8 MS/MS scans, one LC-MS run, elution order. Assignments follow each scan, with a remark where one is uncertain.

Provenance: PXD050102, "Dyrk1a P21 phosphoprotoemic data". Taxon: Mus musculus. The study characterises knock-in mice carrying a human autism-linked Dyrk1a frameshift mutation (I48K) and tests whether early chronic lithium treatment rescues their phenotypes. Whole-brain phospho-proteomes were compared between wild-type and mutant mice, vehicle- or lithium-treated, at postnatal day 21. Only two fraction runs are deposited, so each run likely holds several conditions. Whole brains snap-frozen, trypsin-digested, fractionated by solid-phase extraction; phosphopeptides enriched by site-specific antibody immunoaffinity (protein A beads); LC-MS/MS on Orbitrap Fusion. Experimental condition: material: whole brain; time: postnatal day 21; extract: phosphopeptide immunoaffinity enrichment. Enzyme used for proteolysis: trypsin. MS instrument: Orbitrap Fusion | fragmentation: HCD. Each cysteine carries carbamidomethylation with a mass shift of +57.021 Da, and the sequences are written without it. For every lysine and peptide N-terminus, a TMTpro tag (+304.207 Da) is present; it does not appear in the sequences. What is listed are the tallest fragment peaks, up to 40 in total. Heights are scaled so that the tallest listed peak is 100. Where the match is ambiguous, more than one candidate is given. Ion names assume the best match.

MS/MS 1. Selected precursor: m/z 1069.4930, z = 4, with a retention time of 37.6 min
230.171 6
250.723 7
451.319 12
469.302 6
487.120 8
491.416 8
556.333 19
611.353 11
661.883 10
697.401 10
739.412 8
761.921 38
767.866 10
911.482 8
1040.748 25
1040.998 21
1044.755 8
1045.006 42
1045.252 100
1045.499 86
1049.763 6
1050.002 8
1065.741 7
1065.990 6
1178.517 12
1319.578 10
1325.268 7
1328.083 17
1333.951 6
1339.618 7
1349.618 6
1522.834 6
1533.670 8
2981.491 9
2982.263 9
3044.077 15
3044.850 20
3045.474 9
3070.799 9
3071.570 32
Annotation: 451.32 [y1], 611.35 [y2], 739.41 [y3], 1349.62 [y8], 469.30 [b3++], 556.33 [b5++], 661.88 [b7++], 697.40 [b8++], 1522.83 [b9], 761.92 [b9++], 911.48 [b12++], 1178.52 [y18-H3PO4++], 1328.08 [y21-H3PO4++], 1533.67 [y25-H3PO4++], 1045.01 [parent-H3PO4++++], 1045.25 [parent-H3PO4++++ isotope], 1045.50 [parent-H3PO4++++ 2nd isotope]
Top hit: KAESSPNAEPSDEGNS(ph)REHSAGSCTN(deam)FQCK [70%] or KAESSPNAEPSDEGN(deam)S(ph)REHSAGSCTNFQCK [15%]

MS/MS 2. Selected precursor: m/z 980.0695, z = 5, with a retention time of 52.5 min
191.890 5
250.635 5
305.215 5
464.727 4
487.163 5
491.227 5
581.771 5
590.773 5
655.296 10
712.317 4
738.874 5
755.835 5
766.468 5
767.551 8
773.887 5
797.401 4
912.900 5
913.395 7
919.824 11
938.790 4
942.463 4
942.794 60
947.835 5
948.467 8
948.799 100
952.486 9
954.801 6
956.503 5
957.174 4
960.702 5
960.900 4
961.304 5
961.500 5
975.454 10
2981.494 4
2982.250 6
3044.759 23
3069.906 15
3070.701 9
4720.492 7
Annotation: 766.47 [y4], 773.89 [y12++], 952.49 [y21+++], 590.77 [b9++], 655.30 [b10++], 712.32 [b11++], 755.84 [b12++], 581.77 [b9-H2O++], 912.90 [b16-H2O++], 913.40 [b16-NH3++], 305.22 [tag ion]
Top hit: SHSSSSSSEENSSSSAAQPLLAGEKES(ph)PSSAADDHSVQ(deam)K [50%]

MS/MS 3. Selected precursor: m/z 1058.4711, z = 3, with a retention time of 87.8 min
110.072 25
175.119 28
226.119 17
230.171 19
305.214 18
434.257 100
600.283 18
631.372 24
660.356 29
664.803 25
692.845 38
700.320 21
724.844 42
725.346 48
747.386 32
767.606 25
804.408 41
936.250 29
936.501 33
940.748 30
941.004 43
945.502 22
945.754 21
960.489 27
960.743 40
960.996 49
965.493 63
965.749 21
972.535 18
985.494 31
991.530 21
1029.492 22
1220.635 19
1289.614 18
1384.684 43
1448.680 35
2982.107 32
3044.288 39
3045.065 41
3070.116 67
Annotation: 175.12 [y1], 1029.49 [y9], 1448.68 [y13], 724.84 [y13++], 434.26 [b1], 660.36 [b3], 747.39 [b4], 804.41 [b5], 965.49 [y9-CH4SO], 1384.68 [y13-CH4SO], 692.85 [y13-CH4SO++], 110.07 [Imm-H], 305.21 [tag ion], 725.35 [y13++ isotope]
Top hit: EPESGPGS(ph)GDEAGGLPQGHSGTLM(ox)MAFR selected as M+1 [45%] or EPESGPGS(ph)GDEAGGLPQGHSGTLMM(ox)AFR selected as M+1 [45%]
The peaks do not settle the modification site.

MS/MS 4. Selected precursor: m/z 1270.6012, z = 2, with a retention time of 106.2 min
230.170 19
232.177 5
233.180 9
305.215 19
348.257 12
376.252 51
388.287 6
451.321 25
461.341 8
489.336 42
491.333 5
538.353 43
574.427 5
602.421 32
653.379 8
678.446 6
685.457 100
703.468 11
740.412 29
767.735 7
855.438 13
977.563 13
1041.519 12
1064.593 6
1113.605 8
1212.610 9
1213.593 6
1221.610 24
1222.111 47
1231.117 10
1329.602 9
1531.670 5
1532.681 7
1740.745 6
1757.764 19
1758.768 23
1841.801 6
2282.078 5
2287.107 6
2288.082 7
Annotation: 451.32 [y1], 538.35 [y2], 653.38 [y3], 740.41 [y4], 855.44 [y5], 1041.52 [y6], 1329.60 [y8], 1531.67 [y10], 1757.76 [y12], 376.25 [b1], 489.34 [b2], 602.42 [b3], 1740.75 [y12-NH3], 685.46 [b4-H3PO4], 1113.61 [b8-H3PO4], 348.26 [a1], 461.34 [a2], 574.43 [a3], 1221.61 [parent-H3PO4++], 305.22 [tag ion], 1222.11 [parent-H3PO4++ isotope], 1532.68 [y10 isotope], 1758.77 [y12 isotope]
Top hit: ALLT(ph)PESDCQWDSDSK [99%]
Theoretical neutral mass: 2539.1799 Da
Explained intensity: 80%
Bond coverage: 12 of 15

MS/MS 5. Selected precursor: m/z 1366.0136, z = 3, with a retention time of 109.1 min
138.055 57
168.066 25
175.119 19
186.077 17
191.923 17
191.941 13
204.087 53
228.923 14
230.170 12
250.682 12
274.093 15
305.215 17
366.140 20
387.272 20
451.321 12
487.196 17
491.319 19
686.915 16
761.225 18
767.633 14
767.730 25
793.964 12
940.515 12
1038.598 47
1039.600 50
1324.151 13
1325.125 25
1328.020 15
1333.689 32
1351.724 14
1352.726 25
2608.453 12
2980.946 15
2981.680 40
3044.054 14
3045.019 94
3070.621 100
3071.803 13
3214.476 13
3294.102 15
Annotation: 175.12 [y1], 387.27 [y3], 1038.60 [y9], 1351.72 [y12], 1333.69 [y12-H2O], 305.22 [tag ion], 1039.60 [y9 isotope], 1352.73 [y12 isotope]
Top hit: TYEQIKVDENENCSSLGS(ph)PSEPPQTLDLVR selected as M+2 [25%] or TY(ph)EQIKVDENENCSSLGSPSEPPQTLDLVR selected as M+2 [20%] or T(ph)YEQIKVDENENCSSLGSPSEPPQTLDLVR selected as M+2 [5%]
The peaks do not settle the modification site.

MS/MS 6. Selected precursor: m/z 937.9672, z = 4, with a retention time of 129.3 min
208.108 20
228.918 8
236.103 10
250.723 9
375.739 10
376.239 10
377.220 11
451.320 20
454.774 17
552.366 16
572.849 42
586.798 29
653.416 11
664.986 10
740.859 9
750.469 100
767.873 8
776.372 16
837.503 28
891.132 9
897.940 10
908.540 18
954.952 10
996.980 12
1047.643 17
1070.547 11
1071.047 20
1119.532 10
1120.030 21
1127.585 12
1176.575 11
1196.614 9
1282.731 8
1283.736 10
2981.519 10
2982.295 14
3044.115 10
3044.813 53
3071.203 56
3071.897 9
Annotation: 451.32 [y1], 552.37 [y2], 653.42 [y3], 750.47 [y4], 375.74 [y4++], 837.50 [y5], 1047.64 [y7], 572.85 [y8++], 740.86 [b9++], 776.37 [b10++], 954.95 [b13++], 1119.53 [b16++], 908.54 [b5-H3PO4], 454.77 [b5-H3PO4++], 586.80 [b7-H3PO4++], 1070.55 [b16-H3PO4++], 1071.05 [b16-H3PO4++ isotope], 1120.03 [b16++ isotope]
Top hit: HQVRT(ph)PS(ph)PLALEDTVELSS(ph)PPLSPTTK [80%] or HQVRT(ph)PS(ph)PLALEDTVELS(ph)SPPLSPTTK [15%]
The peaks do not settle the modification site.

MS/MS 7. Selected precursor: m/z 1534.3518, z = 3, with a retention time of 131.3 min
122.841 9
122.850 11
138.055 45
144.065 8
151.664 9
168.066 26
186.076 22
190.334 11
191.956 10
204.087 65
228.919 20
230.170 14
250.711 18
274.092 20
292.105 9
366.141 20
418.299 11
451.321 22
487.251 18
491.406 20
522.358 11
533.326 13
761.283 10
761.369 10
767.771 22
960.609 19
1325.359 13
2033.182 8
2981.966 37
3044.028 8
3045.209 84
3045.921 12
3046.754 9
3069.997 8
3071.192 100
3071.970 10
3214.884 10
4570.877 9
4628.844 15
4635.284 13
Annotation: 451.32 [y1], 522.36 [y2], 960.61 [y6], 418.30 [b1], 533.33 [b2]
Top hit: IDEPNT(ph)PYHNMIGDDEDAYSDSEGNEVM(ox)TPDILAK selected as M+1 [15%] or IDEPNT(ph)PYHNM(ox)IGDDEDAYSDSEGNEVMTPDILAK selected as M+1 [10%] or IDEPNT(ph)PYHN(deam)M(ox)IGDDEDAYSDSEGNEVMTPDILAK [10%] or IDEPNTPYHNM(ox)IGDDEDAYSDSEGNEVMT(ph)PDILAK selected as M+1 [5%]

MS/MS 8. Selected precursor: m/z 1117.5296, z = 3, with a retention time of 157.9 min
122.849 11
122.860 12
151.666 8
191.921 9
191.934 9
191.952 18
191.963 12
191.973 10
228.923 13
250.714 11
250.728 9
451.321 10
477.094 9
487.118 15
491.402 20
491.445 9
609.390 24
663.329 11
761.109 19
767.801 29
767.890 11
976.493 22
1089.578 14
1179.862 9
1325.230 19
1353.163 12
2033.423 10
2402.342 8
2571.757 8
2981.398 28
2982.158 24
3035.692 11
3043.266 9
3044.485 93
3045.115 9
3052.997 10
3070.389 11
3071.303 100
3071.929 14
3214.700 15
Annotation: 451.32 [y1], 609.39 [y3], 663.33 [b3], 976.49 [b6], 1089.58 [b7], 1353.16 [y22-H3PO4++]
Top hit: NEDLAELLN(deam)GMDEELDS(ph)PEELGTK [70%] or NEDLAELLNGMDEELDS(ph)PEELGTK selected as M+1 [15%]
Deamidation and a 13C precursor both add about 1 Da.